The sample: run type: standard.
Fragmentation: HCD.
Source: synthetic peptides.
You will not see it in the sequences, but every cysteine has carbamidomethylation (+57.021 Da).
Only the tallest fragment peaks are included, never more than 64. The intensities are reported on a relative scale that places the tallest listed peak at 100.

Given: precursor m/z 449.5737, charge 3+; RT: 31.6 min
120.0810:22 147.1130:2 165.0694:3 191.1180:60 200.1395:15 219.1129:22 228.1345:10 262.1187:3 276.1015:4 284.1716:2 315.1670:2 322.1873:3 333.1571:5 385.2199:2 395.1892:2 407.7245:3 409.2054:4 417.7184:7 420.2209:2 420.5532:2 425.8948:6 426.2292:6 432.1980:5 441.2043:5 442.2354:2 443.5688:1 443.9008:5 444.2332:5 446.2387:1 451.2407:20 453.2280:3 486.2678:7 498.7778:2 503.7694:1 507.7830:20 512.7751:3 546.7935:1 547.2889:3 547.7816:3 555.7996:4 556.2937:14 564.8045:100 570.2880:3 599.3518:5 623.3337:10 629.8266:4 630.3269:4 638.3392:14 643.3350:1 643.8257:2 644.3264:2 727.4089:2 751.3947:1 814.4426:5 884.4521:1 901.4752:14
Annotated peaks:
y1+ +K: 147.1130
y2+ +H: 284.1716
y3+ +T: 385.2199
y4+ +T: 486.2678
y5+ +L: 599.3518
y6+ +Q: 727.4089
y7+ +S: 814.4426
y7++: 407.7245
y8+ +S: 901.4752
y8++: 451.2407
y9++ +L: 507.7830
y10++ +N: 564.8045
y11++ +F: 638.3392
y11+++: 425.8948
b2+ +AF: 219.1129
b3+ +N: 333.1571
b4+ +L: 446.2387
y8-NH3+: 884.4521
y8-H2O++: 442.2354
y9-H2O++: 498.7778
y10-H2O++: 555.7996
y10-NH3++: 556.2937
y11-NH3++: 629.8266
a2+: 191.1180
prec-H2O+++: 443.5688
prec-NH3+++: 443.9008
internal-NL-CO: 200.1395
internal-NL: 228.1345
internal-FN: 262.1187
internal-NLS: 315.1670
immonium F: 120.0810
y11+++ isotope: 426.2292
prec-NH3+++ isotope: 444.2332
y11-NH3++ isotope: 630.3269
Interpretation: AFNLSSQLTTHK
Assignment confidence: 0.99
Runners-up: none in contention
Molecular formula: C59H95N17O19 | Calculated mass: 1345.6990 Da | Precursor error: +0.2 ppm | Share of listed intensity explained: 85% | Cleavages seen: 11 of 11 | Order taken from the database: none